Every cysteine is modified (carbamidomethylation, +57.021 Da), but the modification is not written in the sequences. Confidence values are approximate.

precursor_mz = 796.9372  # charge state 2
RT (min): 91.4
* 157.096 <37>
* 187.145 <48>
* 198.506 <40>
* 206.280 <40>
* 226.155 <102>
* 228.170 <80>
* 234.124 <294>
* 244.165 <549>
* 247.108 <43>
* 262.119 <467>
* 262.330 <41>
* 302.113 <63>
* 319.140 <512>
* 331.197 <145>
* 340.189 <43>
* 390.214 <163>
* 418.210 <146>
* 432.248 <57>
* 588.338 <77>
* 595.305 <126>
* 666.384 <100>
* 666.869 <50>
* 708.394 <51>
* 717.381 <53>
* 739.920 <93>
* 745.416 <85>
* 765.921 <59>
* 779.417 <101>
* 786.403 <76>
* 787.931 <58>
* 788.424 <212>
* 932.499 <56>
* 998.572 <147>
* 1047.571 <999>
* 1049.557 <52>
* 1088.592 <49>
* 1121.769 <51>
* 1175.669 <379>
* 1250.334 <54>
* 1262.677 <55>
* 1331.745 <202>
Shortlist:
1) NFGVKPELIYTSPK (0.99)
Modified residues: none
Error: -0.7 ppm
Cleavages seen: 10 of 13
Source protein: Phosphohistidine phosphatase SixA (aq_1173, O67234)
Residues: 40-53
Organism: Aquifex aeolicus
Neutral mass: 1591.860 Da
Peak identities: {"157.10": "internal GV", "226.16": "y_2-H2O", "228.17": "internal VK", "234.12": "a_2", "244.17": "y_2", "262.12": "b_2", "302.11": "b_3-NH3", "319.14": "b_3", "331.20": "y_3", "340.19": "internal PEL", "390.21": "a_4", "418.21": "b_4", "432.25": "y_4", "588.34": "y_10++", "595.31": "y_5", "666.38": "y_12++", "708.39": "y_6", "717.38": "internal PELIYT", "739.92": "y_13++", "787.93": "p-H2O++", "788.42": "p-NH3++", "932.50": "y_8-H2O", "998.57": "b_9", "1047.57": "y_9", "1175.67": "y_10", "1262.68": "b_11", "1331.75": "y_12"}

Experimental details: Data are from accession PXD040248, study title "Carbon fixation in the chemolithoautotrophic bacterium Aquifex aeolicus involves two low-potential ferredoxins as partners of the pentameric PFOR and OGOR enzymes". Source species: Aquifex aeolicus. Sample details: strain: VF5; material: cells; medium: SME mineral medium with H2/CO2 and thiosulfate; time: late exponential phase; extract: soluble fraction. Proteins were digested with trypsin. Instrument = Q Exactive; fragmentation = HCD.